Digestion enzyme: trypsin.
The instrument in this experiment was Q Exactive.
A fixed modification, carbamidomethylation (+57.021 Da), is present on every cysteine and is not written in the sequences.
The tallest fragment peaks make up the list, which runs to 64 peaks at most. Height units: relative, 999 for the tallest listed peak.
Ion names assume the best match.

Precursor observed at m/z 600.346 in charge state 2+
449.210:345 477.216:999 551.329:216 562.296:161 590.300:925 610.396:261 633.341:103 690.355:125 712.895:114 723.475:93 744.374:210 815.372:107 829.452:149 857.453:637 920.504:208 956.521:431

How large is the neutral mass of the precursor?
1198.677 Da, found by subtracting 1.00728 from the m/z and multiplying the difference by 2.

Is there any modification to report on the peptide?
Yes. What should be reported: cyclisation to pyroglutamate on the N-terminus.

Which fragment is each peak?
610.396: y6
723.475: y7
477.216: b4
590.300: b5
744.374: b7
857.453: b8
956.521: b9

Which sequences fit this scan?
(-17.03)-QDLHLPGIVPK (prob. 0.99)

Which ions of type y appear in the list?
y6 and y7.

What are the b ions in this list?
b4, b5, b7, b8 and b9.